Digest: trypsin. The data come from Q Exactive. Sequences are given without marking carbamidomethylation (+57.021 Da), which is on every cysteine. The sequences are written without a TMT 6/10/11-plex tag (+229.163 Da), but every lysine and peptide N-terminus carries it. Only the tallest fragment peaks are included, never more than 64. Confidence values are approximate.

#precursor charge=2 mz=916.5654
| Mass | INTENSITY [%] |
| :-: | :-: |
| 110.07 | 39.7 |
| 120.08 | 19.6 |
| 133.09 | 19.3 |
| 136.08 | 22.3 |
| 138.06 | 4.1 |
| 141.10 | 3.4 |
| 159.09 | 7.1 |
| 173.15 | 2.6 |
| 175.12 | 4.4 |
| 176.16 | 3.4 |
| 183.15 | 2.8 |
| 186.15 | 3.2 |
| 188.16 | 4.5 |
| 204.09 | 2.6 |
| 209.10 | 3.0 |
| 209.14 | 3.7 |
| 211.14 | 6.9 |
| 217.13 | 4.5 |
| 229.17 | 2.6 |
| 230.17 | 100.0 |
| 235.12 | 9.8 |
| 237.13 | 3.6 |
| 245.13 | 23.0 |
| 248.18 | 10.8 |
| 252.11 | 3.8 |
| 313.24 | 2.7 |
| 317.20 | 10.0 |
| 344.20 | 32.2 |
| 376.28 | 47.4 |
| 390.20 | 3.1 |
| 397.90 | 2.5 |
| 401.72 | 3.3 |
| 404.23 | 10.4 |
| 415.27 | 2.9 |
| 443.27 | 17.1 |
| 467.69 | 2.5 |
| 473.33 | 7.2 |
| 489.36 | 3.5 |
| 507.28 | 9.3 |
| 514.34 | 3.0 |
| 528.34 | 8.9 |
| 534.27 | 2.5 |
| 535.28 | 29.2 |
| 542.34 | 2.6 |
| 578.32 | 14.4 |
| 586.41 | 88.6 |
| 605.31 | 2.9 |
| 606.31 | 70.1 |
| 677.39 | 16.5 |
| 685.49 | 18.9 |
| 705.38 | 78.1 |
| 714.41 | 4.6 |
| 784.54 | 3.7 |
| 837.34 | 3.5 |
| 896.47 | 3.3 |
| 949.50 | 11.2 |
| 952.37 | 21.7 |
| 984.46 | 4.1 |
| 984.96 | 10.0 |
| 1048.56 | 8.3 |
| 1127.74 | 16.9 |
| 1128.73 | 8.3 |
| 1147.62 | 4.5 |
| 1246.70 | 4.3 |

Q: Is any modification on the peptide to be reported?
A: Negative.

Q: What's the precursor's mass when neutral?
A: Multiplying (m/z − 1.00728) by 2 gives a neutral mass of 1831.116 Da.

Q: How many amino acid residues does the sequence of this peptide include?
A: Length: 13 residues.

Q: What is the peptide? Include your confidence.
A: {"SSMAVPFVVVPLK": 0.99}

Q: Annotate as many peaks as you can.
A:
- y1, 376.28
- y2, 489.36
- y3, 586.41
- y4, 685.49
- y5, 784.54
- y8, 1127.74
- b1, 317.20
- b2, 404.23
- b3, 535.28
- b4, 606.31
- b5, 705.38
- b7, 949.50
- b8, 1048.56
- b10, 1246.70
- a3, 507.28
- a4, 578.32
- PL-CO internal, 183.15
- PL internal, 211.14
- PF-CO internal, 217.13
- PF internal, 245.13
- VPF internal, 344.20
- VPFV internal, 443.27
- PFVVV internal, 542.34
- immonium F, 120.08
- whole tag, 230.17

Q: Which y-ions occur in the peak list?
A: y1, y2, y3, y4, y5 and y8.

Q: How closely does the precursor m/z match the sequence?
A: Expected m/z 916.5596; deviation +6.3 ppm.